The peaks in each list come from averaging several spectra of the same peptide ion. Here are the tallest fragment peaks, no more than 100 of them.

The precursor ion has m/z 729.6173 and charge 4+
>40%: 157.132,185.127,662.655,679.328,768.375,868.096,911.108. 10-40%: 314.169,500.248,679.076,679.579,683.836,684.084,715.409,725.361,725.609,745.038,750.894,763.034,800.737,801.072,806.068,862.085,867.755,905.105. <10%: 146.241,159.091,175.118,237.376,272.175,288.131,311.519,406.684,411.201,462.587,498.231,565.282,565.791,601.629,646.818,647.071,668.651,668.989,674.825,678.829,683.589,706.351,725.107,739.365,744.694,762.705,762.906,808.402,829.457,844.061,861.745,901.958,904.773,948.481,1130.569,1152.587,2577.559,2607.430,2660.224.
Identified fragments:
y1	175.118
y6	715.409
y7	829.457
y9^2	565.282
y15^3	668.651
y16^3	706.351
y17^3	744.694
y18^3	768.375
y19^3	806.068
y20^3	868.096
y21^3	911.108
y21^4	683.589
b2	185.127
b3	314.169
b4	500.248
a2	157.132
prec-H2O^4	725.107
prec-NH3^4	725.361
immonium W	159.091
y9^2 M+1	565.791
y15^3 M+1	668.989
y21^4 M+1	683.836
y21^4 M+2	684.084
prec-NH3^4 M+1	725.609
Best candidate: ALEWLADIWWDDK[Oxidation]KHYNPSLKDR
Confidence in the match: almost certain, 99%
Elemental formula: C135H195N35O38; Intensity explained: 52%; Bond coverage: 11 of 22; Stretches of unproven order: A1-L2, W9-K14, H15-Y16, P18-D22

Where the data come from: Peptide fragmentation: HCD.